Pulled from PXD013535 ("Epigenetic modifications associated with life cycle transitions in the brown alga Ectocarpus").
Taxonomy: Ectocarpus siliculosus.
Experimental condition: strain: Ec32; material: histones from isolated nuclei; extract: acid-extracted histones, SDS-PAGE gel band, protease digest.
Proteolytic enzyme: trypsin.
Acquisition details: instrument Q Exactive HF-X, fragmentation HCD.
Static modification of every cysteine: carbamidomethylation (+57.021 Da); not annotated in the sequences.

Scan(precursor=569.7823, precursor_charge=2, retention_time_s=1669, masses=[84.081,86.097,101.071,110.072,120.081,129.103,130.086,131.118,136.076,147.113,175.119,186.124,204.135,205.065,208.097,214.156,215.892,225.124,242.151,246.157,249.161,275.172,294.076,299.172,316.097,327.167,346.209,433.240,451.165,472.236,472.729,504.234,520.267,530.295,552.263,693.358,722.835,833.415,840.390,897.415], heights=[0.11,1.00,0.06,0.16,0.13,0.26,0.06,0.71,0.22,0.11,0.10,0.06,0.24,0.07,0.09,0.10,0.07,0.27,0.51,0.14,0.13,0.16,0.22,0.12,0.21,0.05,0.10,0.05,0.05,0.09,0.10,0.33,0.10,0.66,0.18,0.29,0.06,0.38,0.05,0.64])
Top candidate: LQGM[+15.9949]YPSAAGK, 0.99
PTMs: oxidation on M4; Formula: C49H79N13O16S; Monoisotopic mass: 1137.5488 Da; Error: +1.1 ppm; Matched intensity: 70%; Bond coverage: 9 of 10; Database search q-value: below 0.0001; From protein: Photosystem II 12 kDa extrinsic protein (PSB, D7G9E0); Precursor neutral mass: 1137.550 Da; Residues the ladder does not order: L1-Q2
Fragment matches:
147.113,y_1
204.135,y_2
275.172,y_3
346.209,y_4
433.240,y_5
530.295,y_6
693.358,y_7
840.390,y_8
897.415,y_9
242.151,b_2
299.172,b_3
129.103,y_1-18
130.086,y_1-17
186.124,y_2-18
833.415,y_9-64
504.234,y_10-18(2+)
225.124,b_2-17
214.156,a_2
205.065,internal GM[+15.9949]
327.167,internal PSAA
84.081,imm K-17
86.097,imm L/I
101.071,imm Q
136.076,imm Y